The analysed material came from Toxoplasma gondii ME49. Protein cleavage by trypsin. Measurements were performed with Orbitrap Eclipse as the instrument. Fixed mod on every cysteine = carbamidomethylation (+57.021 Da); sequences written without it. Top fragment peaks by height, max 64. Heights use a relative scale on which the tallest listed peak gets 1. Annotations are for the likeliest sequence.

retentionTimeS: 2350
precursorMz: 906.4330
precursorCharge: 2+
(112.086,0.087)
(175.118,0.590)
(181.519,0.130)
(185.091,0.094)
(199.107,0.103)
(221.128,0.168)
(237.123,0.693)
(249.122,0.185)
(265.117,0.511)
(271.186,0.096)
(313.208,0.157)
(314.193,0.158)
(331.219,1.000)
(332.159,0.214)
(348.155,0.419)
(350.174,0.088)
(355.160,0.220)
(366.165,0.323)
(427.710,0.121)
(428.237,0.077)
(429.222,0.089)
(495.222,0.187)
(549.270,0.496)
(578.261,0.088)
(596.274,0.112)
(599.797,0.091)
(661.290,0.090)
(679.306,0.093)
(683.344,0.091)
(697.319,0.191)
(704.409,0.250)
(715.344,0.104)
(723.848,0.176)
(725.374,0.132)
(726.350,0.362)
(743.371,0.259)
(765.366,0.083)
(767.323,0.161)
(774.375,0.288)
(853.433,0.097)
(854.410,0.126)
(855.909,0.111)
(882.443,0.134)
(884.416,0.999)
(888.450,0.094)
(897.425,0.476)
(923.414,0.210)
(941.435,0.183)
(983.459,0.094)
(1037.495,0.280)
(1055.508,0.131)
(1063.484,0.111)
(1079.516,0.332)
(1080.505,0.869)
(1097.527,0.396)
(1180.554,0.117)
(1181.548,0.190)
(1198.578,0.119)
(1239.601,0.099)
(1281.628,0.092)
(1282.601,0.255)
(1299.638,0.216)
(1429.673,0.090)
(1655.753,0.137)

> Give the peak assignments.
{"331.219": "y2", "1080.505": "y9-NH3", "237.123": "a2", "175.118": "y1", "265.117": "b2", "549.270": "y9 2+", "897.425": "parent-H2O 2+", "348.155": "b3-H2O", "1097.527": "y9", "726.350": "y6-NH3", "1079.516": "y9-H2O", "366.165": "b3", "774.375": "y13 2+", "743.371": "y6", "1282.601": "y11-NH3", "355.160": "int. PEQ", "1299.638": "y11", "923.414": "b8-H2O", "697.319": "b6-H2O", "1181.548": "y10-NH3", "495.222": "b4-H2O", "249.122": "int. TF", "941.435": "b8", "723.848": "y12 2+", "221.128": "int. TF-CO", "314.193": "y2-NH3", "313.208": "y2-H2O", "725.374": "y6-H2O", "854.410": "y7-NH3", "427.710": "y7-NH3 2+", "1198.578": "y10", "1180.554": "y10-H2O", "596.274": "b5-H2O", "855.909": "y14 2+", "715.344": "b6", "199.107": "int. TP", "853.433": "y7-H2O", "983.459": "y8-NH3", "1281.628": "y11-H2O", "599.797": "y10 2+", "1429.673": "y12-NH3", "429.222": "y3-NH3", "112.086": "Imm-R-NH3", "765.366": "y13-H2O 2+", "428.237": "y3-H2O"}

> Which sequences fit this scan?
TYTFTTPEQPAEDRR (secure)

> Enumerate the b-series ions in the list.
b2, b3, b6 and b8.

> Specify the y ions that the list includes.
y1, y2, y6, y9, y10, y11, y12, y13 and y14.

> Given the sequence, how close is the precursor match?
Calculated m/z 906.4316 implies an error of +1.6 ppm.

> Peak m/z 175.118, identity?
That's y1 at m/z 175.118, in other words the last residue (R), charge 1+.